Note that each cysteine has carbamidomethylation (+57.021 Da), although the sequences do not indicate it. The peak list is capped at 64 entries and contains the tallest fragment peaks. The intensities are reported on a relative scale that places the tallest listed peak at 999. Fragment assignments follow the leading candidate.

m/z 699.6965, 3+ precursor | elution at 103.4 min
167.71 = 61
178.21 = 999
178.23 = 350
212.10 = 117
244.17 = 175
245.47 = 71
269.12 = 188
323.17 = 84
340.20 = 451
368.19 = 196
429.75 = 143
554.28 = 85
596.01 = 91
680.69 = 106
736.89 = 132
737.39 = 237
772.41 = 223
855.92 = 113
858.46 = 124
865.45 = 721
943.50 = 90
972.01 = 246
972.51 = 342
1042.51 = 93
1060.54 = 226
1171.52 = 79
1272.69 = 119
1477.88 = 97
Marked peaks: 212.10 -> b3, 269.12 -> b4, 340.20 -> a5, 368.19 -> b5, 429.75 -> y7 2+, 554.28 -> b6, 680.69 -> y19 3+, 736.89 -> y13 2+, 737.39 -> y13 2+ isotope, 772.41 -> y14 2+, 858.46 -> y7, 865.45 -> y15 2+, 943.50 -> y17 2+, 972.01 -> y18 2+, 972.51 -> y18 2+ isotope, 1042.51 -> y9-H2O, 1060.54 -> y9, 1272.69 -> y11
Hits: {"GPGGVWAAEVISDARENIQK": "90%"}
Elemental formula: C91H145N27O30; Precursor mass error: +1.2 ppm; Matched intensity: 64%; Bonds covered: 10 of 19; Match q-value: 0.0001; Order not fixed by the main ion series: A8-E9, V10-I11, S12-D13, A14-K20

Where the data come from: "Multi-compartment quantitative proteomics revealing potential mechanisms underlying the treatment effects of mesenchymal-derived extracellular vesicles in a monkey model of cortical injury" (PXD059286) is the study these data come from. organism=Macaca mulatta. Sample details: material: depleted plasma; health: cortical injury of primary motor cortex; time: 14 days after injury (before second infusion). Enzyme: trypsin. The instrument was Orbitrap Fusion Lumos, and the fragmentation method was HCD.